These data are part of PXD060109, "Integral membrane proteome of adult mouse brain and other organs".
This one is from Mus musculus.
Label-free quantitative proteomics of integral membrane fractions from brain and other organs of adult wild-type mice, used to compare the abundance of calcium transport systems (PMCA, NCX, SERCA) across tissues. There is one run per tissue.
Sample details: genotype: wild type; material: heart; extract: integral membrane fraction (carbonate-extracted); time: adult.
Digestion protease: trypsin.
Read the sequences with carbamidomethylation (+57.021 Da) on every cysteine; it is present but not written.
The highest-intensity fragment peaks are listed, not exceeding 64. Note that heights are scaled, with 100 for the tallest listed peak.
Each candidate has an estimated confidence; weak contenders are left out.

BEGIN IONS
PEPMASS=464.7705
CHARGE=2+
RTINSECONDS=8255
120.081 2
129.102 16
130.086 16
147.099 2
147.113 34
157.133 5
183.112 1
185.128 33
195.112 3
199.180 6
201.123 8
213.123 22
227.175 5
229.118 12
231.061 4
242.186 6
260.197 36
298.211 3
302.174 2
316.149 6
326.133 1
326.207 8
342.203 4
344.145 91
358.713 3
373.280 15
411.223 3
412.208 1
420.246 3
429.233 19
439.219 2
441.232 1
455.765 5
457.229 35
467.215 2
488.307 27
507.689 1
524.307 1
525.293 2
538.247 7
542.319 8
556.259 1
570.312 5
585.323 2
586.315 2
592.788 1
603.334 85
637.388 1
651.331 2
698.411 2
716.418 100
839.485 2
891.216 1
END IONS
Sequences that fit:
* (fo)-AILDDLLK, 70%
Observed mass: 927.526 Da
Fragment annotation: y1-H2O = 129.102, y1-NH3 = 130.086, y1 = 147.113, a2 = 185.128, b2-H2O = 195.112, internal-IL-CO = 199.180, internal-LD-CO = 201.123, b2 = 213.123, internal-IL = 227.175, internal-LD = 229.118, internal-DD = 231.061, y2-H2O = 242.186, y2 = 260.197, a3 = 298.211, y5++ = 302.174, b3 = 326.207, internal-ILD = 342.203, internal-LDD = 344.145, y6++ = 358.713, y3 = 373.280, b4 = 441.232, prec-H2O++ = 455.765, internal-ILDD = 457.229, y4 = 488.307, b5-H2O = 538.247, b5 = 556.259, y5-H2O = 585.323, y5 = 603.334, b6-H2O = 651.331, y6-H2O = 698.411, y6 = 716.418